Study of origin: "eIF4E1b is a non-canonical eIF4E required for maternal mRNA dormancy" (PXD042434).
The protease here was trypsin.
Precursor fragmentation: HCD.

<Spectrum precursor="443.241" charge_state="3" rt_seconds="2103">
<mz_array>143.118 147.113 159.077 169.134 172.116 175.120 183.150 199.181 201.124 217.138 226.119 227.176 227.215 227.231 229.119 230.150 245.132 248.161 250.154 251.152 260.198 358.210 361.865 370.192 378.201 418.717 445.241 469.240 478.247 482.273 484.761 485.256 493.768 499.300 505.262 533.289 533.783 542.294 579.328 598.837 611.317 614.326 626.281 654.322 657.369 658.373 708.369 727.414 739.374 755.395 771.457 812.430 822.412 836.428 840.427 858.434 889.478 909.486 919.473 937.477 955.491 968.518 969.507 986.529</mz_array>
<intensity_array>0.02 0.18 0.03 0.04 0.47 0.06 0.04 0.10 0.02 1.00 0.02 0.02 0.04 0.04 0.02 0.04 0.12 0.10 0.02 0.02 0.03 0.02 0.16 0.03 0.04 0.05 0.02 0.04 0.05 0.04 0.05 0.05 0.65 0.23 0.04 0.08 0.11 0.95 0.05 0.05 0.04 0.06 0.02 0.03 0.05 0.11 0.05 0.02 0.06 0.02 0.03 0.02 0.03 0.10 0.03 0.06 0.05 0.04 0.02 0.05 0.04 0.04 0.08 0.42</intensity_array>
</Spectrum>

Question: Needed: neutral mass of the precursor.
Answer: Applying (m/z − 1.00728) × 3 yields 1326.701 Da.

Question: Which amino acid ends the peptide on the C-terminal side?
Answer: Lysine (K)

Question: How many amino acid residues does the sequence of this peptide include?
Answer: It contains 11 residues.

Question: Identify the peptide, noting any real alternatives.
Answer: MLPPLRDEQTK
Confidence: 99%

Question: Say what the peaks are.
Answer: y1 = 147.113; a2 = 217.138; y2-H2O = 230.150; b2 = 245.132; y2 = 248.161; y3-H2O = 358.210; y9^3 = 361.865; y7^2 = 445.241; internal PLRD = 482.273; y8-H2O^2 = 484.761; y8-NH3^2 = 485.256; y8^2 = 493.768; y4 = 505.262; y9-H2O^2 = 533.289; y9-NH3^2 = 533.783; y9^2 = 542.294; internal PPLRD = 579.328; y10^2 = 598.837; internal PLRDE = 611.317; internal PPLRDE = 708.369; internal PLRDEQ = 739.374; y7 = 889.478; y8-H2O = 968.518; y8-NH3 = 969.507; y8 = 986.529